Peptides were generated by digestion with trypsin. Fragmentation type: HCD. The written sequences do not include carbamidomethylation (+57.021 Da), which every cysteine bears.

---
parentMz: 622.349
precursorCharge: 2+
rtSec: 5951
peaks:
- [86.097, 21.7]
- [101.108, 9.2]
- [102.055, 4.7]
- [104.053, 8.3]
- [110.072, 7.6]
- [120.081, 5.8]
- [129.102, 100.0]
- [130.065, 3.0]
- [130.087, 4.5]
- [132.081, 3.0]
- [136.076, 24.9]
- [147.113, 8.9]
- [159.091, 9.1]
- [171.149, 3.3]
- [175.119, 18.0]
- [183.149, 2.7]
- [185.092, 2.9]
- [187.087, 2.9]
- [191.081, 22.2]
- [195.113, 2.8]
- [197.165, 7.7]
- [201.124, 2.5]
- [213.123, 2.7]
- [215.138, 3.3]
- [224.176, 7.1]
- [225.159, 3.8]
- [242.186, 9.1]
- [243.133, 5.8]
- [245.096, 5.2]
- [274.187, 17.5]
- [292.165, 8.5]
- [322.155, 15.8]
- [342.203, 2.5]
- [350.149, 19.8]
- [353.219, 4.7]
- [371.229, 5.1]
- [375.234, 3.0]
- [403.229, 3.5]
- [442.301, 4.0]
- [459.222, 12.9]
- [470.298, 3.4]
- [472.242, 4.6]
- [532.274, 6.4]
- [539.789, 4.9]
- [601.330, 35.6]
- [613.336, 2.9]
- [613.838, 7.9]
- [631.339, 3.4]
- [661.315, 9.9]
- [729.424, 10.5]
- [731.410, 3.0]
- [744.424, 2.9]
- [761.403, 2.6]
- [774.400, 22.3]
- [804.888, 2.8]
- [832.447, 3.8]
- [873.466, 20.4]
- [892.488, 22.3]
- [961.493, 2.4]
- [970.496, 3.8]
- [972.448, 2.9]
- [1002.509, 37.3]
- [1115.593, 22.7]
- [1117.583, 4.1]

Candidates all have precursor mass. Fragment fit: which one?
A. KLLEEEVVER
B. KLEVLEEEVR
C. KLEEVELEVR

B: KLEVLEEEVR. Matched b and y ions stand at 6 for A, 12 for B and 10 for C.

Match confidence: 0.99
Annotated peaks:
imm(L/I) 86.097
a1+ 101.108
imm(E) 102.055
y1+ 175.119
b2-H2O+ 224.176
b2-NH3+ 225.159
b2+ 242.186
y2+ 274.187
y5-H2O++ 322.155
int. LEV 342.203
b3-H2O+ 353.219
b3+ 371.229
y3+ 403.229
a4+ 442.301
b4+ 470.298
y4+ 532.274
prec-NH3++ 613.838
y5+ 661.315
y6+ 774.400
y7+ 873.466
y8+ 1002.509
y9+ 1115.593